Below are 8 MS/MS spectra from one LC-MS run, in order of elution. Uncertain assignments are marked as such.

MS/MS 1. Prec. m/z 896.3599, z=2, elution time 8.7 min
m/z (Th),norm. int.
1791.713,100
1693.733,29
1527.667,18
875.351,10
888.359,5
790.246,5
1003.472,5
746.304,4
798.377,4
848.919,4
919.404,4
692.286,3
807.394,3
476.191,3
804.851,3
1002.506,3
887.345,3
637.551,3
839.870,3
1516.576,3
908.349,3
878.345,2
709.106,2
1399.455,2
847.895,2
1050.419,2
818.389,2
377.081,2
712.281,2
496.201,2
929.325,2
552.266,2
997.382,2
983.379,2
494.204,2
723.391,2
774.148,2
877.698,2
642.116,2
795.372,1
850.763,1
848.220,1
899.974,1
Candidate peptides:
1. S(+79.97)PTKT(+79.97)DPKNEEEEK	low, 60%
2. S(+79.97)PT(+79.97)KTDPKNEEEEK	very low, 25%
These differ only in where the modification sits.
Precursor neutral mass: 1790.705 Da
Interpreted peaks (top candidate):
y12	1527.667
b4	494.204
b6	790.246
b12	1516.576
b4-H2O	476.191
b8-H2O	997.382
prec-H2O(2+)	887.345
prec	1791.713

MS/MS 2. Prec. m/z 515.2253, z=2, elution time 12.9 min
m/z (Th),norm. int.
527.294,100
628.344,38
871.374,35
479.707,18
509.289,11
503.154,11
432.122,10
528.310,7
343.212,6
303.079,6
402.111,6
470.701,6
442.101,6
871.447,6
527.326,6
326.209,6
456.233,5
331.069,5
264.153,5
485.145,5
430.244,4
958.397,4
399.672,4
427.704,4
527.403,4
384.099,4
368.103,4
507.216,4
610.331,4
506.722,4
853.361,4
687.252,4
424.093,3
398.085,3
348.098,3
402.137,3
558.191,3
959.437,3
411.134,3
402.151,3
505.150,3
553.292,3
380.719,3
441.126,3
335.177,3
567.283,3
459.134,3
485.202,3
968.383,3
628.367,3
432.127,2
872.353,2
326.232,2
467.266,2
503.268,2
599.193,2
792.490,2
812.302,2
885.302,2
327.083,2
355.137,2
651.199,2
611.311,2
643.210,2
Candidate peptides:
1. ASY(+79.97)TPSPAR	high, 99%
Theoretical neutral mass: 1028.4328 Da
Matched intensity: 63%
Precursor neutral mass: 1028.436 Da
Interpreted peaks:
y3	343.212
y4	430.244
y5	527.294
y5(2+)	264.153
y6	628.344
y7	871.374
y8	958.397
y8(2+)	479.707
b3	402.111
b4	503.154
y5-H2O	509.289
y6-H2O	610.331
y6-NH3	611.311
y7-H2O	853.361
y8-H2O(2+)	470.701
b3-H2O	384.099
b4-H2O	485.145
internal-SY(+79.97)	331.069

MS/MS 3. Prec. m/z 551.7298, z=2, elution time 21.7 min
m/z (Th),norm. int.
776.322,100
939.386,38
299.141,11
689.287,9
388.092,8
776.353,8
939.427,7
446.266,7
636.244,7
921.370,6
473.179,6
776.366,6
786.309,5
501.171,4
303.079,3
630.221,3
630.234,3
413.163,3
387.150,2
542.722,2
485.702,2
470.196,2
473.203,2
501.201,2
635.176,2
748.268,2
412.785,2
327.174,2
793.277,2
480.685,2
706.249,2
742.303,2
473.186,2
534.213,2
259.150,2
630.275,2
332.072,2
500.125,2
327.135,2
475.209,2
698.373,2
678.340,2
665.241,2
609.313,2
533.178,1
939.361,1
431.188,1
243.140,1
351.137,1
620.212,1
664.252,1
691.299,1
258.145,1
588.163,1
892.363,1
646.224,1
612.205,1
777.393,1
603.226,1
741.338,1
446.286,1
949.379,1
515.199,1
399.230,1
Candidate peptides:
1. YYSY(+79.97)GLEK	fairly high, 95%
Theoretical neutral mass: 1101.4420 Da
Matched intensity: 62%
Precursor neutral mass: 1101.445 Da
Interpreted peaks:
y4	446.266
y5	689.287
y6	776.322
y7	939.386
y7(2+)	470.196
b2	327.135
y2-H2O	258.145
y7-H2O	921.370
a2	299.141
prec-H2O(2+)	542.722
internal-SY(+79.97)G	388.092
internal-SY(+79.97)GL	501.171

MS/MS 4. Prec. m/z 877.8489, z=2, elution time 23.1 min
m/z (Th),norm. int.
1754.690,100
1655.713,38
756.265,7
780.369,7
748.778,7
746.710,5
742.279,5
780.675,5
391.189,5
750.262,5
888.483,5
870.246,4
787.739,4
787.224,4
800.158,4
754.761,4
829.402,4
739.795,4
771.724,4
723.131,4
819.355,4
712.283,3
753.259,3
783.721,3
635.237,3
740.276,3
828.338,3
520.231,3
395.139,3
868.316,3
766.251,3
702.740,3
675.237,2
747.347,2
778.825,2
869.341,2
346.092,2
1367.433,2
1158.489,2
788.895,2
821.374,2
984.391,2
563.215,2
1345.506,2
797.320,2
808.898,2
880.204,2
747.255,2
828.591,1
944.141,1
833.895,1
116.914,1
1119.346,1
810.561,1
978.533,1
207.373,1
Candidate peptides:
1. RAS(+79.97)SDLSIASS(+79.97)EEDK	very low, 25%
2. RAS(+79.97)SDLSIAS(+79.97)SEEDK	very low, 25%
3. RASS(+79.97)DLSIASS(+79.97)EEDK	very low, 15%
4. RASS(+79.97)DLSIAS(+79.97)SEEDK	very low, 15%
These differ only in where the modification sits.
Precursor neutral mass: 1753.683 Da
Interpreted peaks (top candidate):
y3	391.189
y4	520.231
y10	1158.489
b3	395.139
b7	797.320
prec-NH3(2+)	869.341
prec	1754.690

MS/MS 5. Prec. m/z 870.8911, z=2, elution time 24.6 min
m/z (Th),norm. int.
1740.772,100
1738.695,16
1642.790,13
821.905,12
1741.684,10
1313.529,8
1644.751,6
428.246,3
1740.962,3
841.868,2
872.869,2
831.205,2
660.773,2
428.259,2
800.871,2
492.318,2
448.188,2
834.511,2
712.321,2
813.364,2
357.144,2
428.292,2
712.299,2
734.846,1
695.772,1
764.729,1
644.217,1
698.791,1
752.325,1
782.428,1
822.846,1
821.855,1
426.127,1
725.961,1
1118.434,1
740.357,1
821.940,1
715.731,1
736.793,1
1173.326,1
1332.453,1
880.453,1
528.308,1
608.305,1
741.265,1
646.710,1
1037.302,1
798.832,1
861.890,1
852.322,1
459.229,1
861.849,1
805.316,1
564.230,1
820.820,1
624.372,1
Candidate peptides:
1. SQSRS(+79.97)NS(+79.97)PLPVPPSK	low, 55%
2. S(+79.97)QSRSNS(+79.97)PLPVPPSK	very low, 25%
3. SQS(+79.97)RSNS(+79.97)PLPVPPSK	very low, 5%
These differ only in where the modification sits.
Precursor neutral mass: 1739.768 Da
Interpreted peaks (top candidate):
y4	428.246
y6	624.372
y8	834.511
b4	459.229
b11	1313.529
prec-H3PO4(2+)	821.905
prec-H2O(2+)	861.890
prec	1740.772

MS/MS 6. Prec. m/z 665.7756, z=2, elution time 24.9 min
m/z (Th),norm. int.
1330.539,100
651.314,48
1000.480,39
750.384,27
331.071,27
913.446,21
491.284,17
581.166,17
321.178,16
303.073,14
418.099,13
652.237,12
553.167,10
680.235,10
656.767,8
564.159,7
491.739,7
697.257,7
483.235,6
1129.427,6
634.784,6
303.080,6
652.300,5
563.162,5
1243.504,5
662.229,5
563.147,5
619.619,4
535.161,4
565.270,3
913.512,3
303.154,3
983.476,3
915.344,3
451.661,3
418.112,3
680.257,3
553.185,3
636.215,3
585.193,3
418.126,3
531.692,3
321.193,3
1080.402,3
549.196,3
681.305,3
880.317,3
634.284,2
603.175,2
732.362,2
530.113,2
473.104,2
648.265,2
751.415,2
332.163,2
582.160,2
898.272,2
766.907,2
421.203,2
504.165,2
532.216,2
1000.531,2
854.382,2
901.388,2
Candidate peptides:
1. SY(+79.97)SYVC(+57.02)GISSK	high, 99%
Theoretical neutral mass: 1329.5312 Da
Matched intensity: 73%
Precursor neutral mass: 1329.537 Da
Interpreted peaks:
y3	321.178
y5	491.284
y6	651.314
y7	750.384
y8	913.446
y9	1000.480
y10	1243.504
b2	331.071
b3	418.099
b4	581.166
b5	680.235
y6-NH3	634.284
y9-H2O(2+)	491.739
b5-H2O	662.229
a2	303.073
a4	553.167
a5	652.237
prec-H2O(2+)	656.767
prec	1330.539

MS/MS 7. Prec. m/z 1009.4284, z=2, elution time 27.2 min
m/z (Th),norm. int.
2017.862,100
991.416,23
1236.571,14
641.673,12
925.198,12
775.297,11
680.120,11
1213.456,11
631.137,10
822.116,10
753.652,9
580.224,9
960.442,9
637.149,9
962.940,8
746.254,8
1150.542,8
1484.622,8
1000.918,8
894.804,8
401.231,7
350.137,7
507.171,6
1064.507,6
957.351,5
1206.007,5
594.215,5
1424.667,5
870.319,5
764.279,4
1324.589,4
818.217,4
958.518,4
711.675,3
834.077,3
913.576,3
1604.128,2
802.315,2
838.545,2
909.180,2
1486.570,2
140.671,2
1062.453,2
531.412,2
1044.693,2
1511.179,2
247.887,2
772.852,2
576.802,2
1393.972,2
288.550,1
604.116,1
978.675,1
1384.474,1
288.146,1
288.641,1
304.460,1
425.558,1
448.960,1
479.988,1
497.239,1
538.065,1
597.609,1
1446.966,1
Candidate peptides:
1. EDFDSTSSSSST(+79.97)PPLQPR	very low, 25%
2. EDFDSTSSSSS(+79.97)TPPLQPR	very low, 15%
3. EDFDSTSSSS(+79.97)STPPLQPR	very low, 10%
4. EDFDSTSSS(+79.97)SSTPPLQPR	very low, 5%
These differ only in where the modification sits.
Precursor neutral mass: 2016.842 Da
Interpreted peaks (top candidate):
y11	1236.571
y13	1424.667
b4	507.171
b5	594.215
b7-H2O	764.279
b12-H3PO4	1213.456
prec-H3PO4(2+)	960.442
prec-NH3(2+)	1000.918

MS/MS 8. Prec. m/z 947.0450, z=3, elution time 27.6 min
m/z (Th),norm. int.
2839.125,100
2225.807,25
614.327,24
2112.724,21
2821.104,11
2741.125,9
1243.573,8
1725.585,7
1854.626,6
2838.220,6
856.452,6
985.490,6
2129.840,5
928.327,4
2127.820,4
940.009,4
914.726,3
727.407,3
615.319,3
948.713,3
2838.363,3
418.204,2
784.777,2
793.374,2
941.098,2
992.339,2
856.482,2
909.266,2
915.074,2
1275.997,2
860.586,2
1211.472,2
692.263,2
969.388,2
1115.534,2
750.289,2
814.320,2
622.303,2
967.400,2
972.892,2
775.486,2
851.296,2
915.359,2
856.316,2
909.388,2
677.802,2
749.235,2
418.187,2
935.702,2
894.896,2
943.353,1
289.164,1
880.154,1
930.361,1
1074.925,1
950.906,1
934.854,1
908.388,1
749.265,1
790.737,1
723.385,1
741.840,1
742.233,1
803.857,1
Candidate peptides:
1. SQTTTERDS(+79.97)DT(+79.97)DVEEEELPVENR	low, 45%
2. SQTTT(+79.97)ERDSDT(+79.97)DVEEEELPVENR	very low, 15%
3. SQTTT(+79.97)ERDS(+79.97)DTDVEEEELPVENR	very low, 15%
4. S(+79.97)QTTTERDS(+79.97)DTDVEEEELPVENR	very low, 5%
These differ only in where the modification sits.
Precursor neutral mass: 2838.113 Da
Interpreted peaks (top candidate):
y2	289.164
y3	418.204
y5	614.327
y6	727.407
y7	856.452
y8	985.490
y10	1243.573
y10(2+)	622.303
b4	418.187
b12(2+)	749.235
b14	1725.585
b15	1854.626
b16(2+)	992.339
b17	2112.724
b18	2225.807
b20(2+)	1211.472
b21(2+)	1275.997
y16-H3PO4(2+)	969.388
b14-H3PO4(2+)	814.320
b16-H3PO4(2+)	943.353
b18-H3PO4	2127.820
prec	2839.125

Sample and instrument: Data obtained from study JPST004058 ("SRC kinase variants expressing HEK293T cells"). The sample originates from Homo sapiens. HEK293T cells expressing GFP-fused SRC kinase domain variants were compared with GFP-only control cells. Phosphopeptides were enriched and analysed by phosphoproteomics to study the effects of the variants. Recorded for this sample: strain: HEK293T; material: cell lysate; extract: TiO2 phosphopeptide enrichment. Proteolytic enzyme: trypsin.